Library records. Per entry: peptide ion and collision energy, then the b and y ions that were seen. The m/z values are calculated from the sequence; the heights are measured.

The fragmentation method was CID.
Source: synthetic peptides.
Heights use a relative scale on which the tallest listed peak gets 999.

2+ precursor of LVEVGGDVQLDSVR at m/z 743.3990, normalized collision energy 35
213.160|40 (b2)
274.187|30 (y2)
342.202|240 (b3)
361.219|130 (y3)
441.271|160 (b4)
476.246|260 (y4)
498.292|70 (b5)
523.267|40 (y10^2)
555.314|30 (b6)
572.801|130 (y11^2)
589.330|250 (y5)
637.323|420 (y12^2)
670.341|120 (b7)
686.857|30 (y13^2)
717.389|390 (y6)
769.409|130 (b8)
816.457|190 (y7)
897.468|100 (b9)
931.484|110 (y8)
988.506|420 (y9)
1010.552|120 (b10)
1045.527|999 (y10)
1125.579|90 (b11)
1144.596|360 (y11)
1212.611|20 (b12)
1273.638|150 (y12)
1311.679|40 (b13)

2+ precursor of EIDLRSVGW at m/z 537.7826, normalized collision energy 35
205.097|934 (y1)
243.134|65 (b2)
262.119|999 (y2)
358.161|33 (b3)
361.187|82 (y3)
407.227|49 (b7^2)
416.719|147 (y7^2)
435.738|49 (b8^2)
448.219|164 (y4)
471.245|49 (b4)
473.261|33 (y8^2)
604.320|426 (y5)
627.346|82 (b5)
714.378|65 (b6)
717.404|131 (y6)
813.446|328 (b7)
832.431|426 (y7)
870.468|475 (b8)

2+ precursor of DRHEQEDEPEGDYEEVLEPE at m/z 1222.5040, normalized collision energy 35
795.338|10 (b6)
865.332|20 (b14^2)
910.365|70 (b7)
929.854|90 (b15^2)
979.388|190 (b16^2)
1035.930|210 (b17^2)
1039.408|100 (b8)
1086.940|30 (y18^2)
1100.451|999 (b18^2)
1148.977|20 (b19^2)
1164.991|20 (y19^2)
1265.503|30 (b10)
1405.601|30 (y12)
1437.551|50 (b12)
1534.643|10 (y13)
1600.615|10 (b13)
1729.657|10 (b14)
1858.700|10 (b15)
1957.768|20 (b16)

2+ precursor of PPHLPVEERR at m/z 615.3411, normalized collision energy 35
175.119|94 (y1)
195.113|21 (b2)
271.658|31 (b5^2)
331.220|187 (y2)
332.172|83 (b3)
344.690|83 (y5^2)
385.713|21 (b7^2)
393.217|83 (y6^2)
445.256|198 (b4)
449.759|42 (y7^2)
450.235|31 (b8^2)
460.263|156 (y3)
518.288|999 (y8^2)
528.285|125 (b9^2)
542.309|83 (b5)
566.815|583 (y9^2)
589.305|94 (y4)
641.377|21 (b6)
688.374|31 (y5)
770.420|166 (b7)
785.426|375 (y6)
898.510|83 (y7)
899.462|343 (b8)
1035.569|31 (y8)
1055.563|448 (b9)
1132.622|21 (y9)

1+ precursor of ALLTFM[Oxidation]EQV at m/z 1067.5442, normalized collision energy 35
375.187|30 (y3)
399.260|20 (b4)
522.223|190 (y4)
546.329|70 (b5)
669.291|270 (y5)
693.364|200 (b6)
770.339|350 (y6)
822.407|380 (b7)
883.423|410 (y7)
950.465|999 (b8)

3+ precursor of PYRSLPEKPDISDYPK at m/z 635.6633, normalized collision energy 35
244.166|83 (y2)
261.123|42 (b2)
309.174|21 (b5^2)
357.700|62 (b6^2)
407.229|229 (y3)
417.224|83 (b3)
419.203|42 (y7^2)
422.222|42 (b7^2)
467.729|333 (y8^2)
486.269|291 (b8^2)
504.257|83 (b4)
522.256|104 (y4)
531.777|125 (y9^2)
534.795|83 (b9^2)
592.309|333 (b10^2)
596.298|62 (y10^2)
609.288|270 (y5)
617.341|999 (b5)
644.825|42 (y11^2)
648.851|42 (b11^2)
692.367|62 (b12^2)
701.367|62 (y12^2)
714.393|83 (b6)
722.372|208 (y6)
744.883|125 (y13^2)
749.880|562 (b13^2)
822.933|104 (y14^2)
831.412|437 (b14^2)
837.399|104 (y7)
843.436|520 (b7)
879.938|125 (b15^2)
904.465|42 (y15^2)
934.452|645 (y8)
971.531|250 (b8)
1068.584|21 (b9)

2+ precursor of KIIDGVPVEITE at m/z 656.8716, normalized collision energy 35
249.108|150 (y2)
355.270|20 (b3)
362.192|30 (y3)
470.297|30 (b4)
476.279|20 (b9^2)
491.235|70 (y4)
527.319|20 (b5)
532.821|50 (b10^2)
583.345|410 (b11^2)
626.387|999 (b6)
687.356|939 (y6)
822.508|120 (b8)
843.446|20 (y8)
951.551|130 (b9)
958.473|40 (y9)
1064.635|340 (b10)
1165.683|50 (b11)

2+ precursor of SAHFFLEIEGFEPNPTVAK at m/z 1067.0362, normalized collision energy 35
443.204|70 (b4)
515.319|170 (y5)
590.272|180 (b5)
629.362|30 (y6)
703.356|270 (b6)
704.333|90 (b12^2)
726.414|999 (y7)
752.859|10 (b13^2)
809.880|10 (b14^2)
832.399|519 (b7)
855.457|490 (y8)
858.407|10 (b15^2)
919.472|10 (y16^2)
945.483|669 (b8)
958.465|160 (b17^2)
988.002|460 (y17^2)
993.983|180 (b18^2)
1002.525|300 (y9)
1023.520|20 (y18^2)
1059.547|599 (y10)
1074.526|290 (b9)
1131.547|250 (b10)
1188.589|679 (y11)
1278.615|480 (b11)
1301.674|390 (y12)
1407.658|759 (b12)
1430.716|330 (y13)
1504.711|20 (b13)
1543.800|240 (y14)
1618.754|160 (b14)
1690.869|190 (y15)
1816.854|40 (b16)
1837.937|90 (y16)
1915.922|190 (b17)
1986.960|10 (b18)

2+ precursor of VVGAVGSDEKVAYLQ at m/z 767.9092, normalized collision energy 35
256.166|21 (b3)
260.160|299 (y2)
327.203|258 (b4)
423.224|247 (y3)
426.271|206 (b5)
471.748|51 (b10^2)
483.293|155 (b6)
494.261|113 (y4)
521.282|21 (b11^2)
526.767|31 (y9^2)
555.277|103 (y10^2)
556.801|51 (b12^2)
570.325|103 (b7)
593.329|93 (y5)
604.812|82 (y11^2)
638.333|598 (b13^2)
640.330|155 (y12^2)
668.841|258 (y13^2)
685.352|309 (b8)
694.875|700 (b14^2)
718.375|144 (y14^2)
721.424|278 (y6)
814.394|124 (b9)
850.467|237 (y7)
942.489|155 (b10)
965.494|206 (y8)
1041.557|299 (b11)
1052.526|227 (y9)
1109.547|999 (y10)
1112.595|793 (b12)
1208.616|258 (y11)
1275.658|999 (b13)
1279.653|31 (y12)
1336.674|72 (y13)
1388.742|711 (b14)

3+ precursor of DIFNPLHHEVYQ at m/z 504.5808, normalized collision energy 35
147.076|10 (y1)
229.118|230 (b2)
310.140|30 (y2)
376.187|20 (b3)
487.746|60 (b8^2)
490.230|360 (b4)
568.778|30 (y9^2)
601.801|70 (b10^2)
642.312|999 (y10^2)
675.310|40 (y5)
683.333|320 (b11^2)

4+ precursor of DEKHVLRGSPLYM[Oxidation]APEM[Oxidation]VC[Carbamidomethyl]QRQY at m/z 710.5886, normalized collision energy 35
293.500|30 (b7^3)
297.653|20 (y4^2)
310.140|30 (y2)
312.507|20 (b8^3)
373.868|60 (b10^3)
377.669|50 (y5^2)
427.203|30 (y6^2)
466.241|170 (y3)
468.257|30 (b8^2)
500.721|40 (y7^2)
510.231|10 (b4)
511.773|30 (b9^2)
514.929|300 (b13^3)
538.608|190 (b14^3)
560.299|20 (b10^2)
570.959|40 (b15^3)
594.299|100 (y4)
609.299|10 (b5)
613.768|290 (y9^2)
616.841|100 (b11^2)
649.287|130 (y10^2)
662.985|200 (b17^3)
696.008|270 (b18^3)
698.373|130 (b12^2)
722.805|10 (y11^2)
744.352|60 (y18^3)
749.352|230 (b19^3)
754.330|260 (y5)
771.890|300 (b13^2)
792.038|120 (b20^3)
804.336|10 (y12^2)
807.409|999 (b14^2)
823.061|40 (y20^3)
844.071|350 (b21^3)
853.398|120 (y6)
855.935|50 (b15^2)
865.759|30 (y21^3)
878.484|30 (b7)
886.758|899 (b22^3)
908.773|10 (y22^3)
909.405|10 (y14^2)
920.457|180 (b16^2)
935.506|20 (b8)
993.974|240 (b17^2)
1000.434|50 (y7)
1022.538|10 (b9)
1043.508|160 (b18^2)
1123.524|30 (b19^2)
1226.529|50 (y9)

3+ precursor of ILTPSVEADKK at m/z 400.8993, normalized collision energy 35
138.108|40 (y2^2)
227.175|150 (b2)
275.208|60 (y2)
295.661|10 (y5^2)
328.223|30 (b3)
388.711|30 (y7^2)
390.235|10 (y3)
437.237|120 (y8^2)
461.272|30 (y4)
487.761|999 (y9^2)
512.308|10 (b5)
527.793|10 (b10^2)
544.303|330 (y10^2)
590.314|10 (y5)
611.376|10 (b6)
926.483|20 (b9)

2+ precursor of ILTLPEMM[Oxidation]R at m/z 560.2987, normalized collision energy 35
227.175|172 (b2)
328.223|172 (b3)
340.149|103 (y5^2)
396.691|34 (y6^2)
441.307|207 (b4)
447.215|207 (y7^2)
453.195|34 (y3)
503.757|34 (y8^2)
538.360|52 (b5)
582.237|17 (y4)
679.290|999 (y5)
792.374|155 (y6)
893.422|603 (y7)